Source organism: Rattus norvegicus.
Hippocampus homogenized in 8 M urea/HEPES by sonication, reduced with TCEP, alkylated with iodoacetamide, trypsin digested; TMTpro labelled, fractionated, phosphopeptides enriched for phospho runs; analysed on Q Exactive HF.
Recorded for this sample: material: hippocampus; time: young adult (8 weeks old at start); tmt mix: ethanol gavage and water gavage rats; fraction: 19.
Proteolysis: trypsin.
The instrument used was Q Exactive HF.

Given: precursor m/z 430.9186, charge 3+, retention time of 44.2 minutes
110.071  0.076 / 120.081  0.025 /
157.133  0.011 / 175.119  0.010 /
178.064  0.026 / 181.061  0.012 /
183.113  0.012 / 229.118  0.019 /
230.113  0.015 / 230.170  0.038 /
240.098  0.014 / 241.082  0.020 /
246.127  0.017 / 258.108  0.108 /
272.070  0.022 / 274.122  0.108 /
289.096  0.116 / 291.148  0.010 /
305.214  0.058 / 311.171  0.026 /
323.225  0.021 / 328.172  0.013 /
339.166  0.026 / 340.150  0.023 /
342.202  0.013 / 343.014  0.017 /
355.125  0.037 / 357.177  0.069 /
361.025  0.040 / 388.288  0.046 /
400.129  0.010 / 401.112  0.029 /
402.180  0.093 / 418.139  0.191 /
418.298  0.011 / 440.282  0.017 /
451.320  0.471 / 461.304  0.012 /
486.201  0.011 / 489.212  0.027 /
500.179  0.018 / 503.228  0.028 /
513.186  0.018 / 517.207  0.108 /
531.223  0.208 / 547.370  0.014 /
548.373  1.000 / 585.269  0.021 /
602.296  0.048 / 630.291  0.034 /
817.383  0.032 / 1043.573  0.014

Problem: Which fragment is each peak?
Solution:
m/z 451.320: y(1)
m/z 548.373: y(2)
m/z 274.122: b(2)
m/z 402.180: b(3)
m/z 531.223: b(4)
m/z 630.291: b(5)
m/z 246.127: a(2)
m/z 503.228: a(4)
m/z 602.296: a(5)
m/z 229.118: int(EV)
m/z 230.113: int(QE-CO)
m/z 240.098: int(QE-H2O)
m/z 258.108: int(QE)
m/z 289.096: int(C[Carbamidomethyl]Q)
m/z 339.166: int(QEV-H2O)
m/z 342.202: int(EVL)
m/z 357.177: int(QEV)
m/z 400.129: int(C[Carbamidomethyl]QE-H2O)
m/z 418.139: int(C[Carbamidomethyl]QE)
m/z 517.207: int(C[Carbamidomethyl]QEV)
m/z 305.214: whole tag

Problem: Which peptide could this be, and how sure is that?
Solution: IC[Carbamidomethyl]QEVLPK[TMTpro]
Match probability: 99%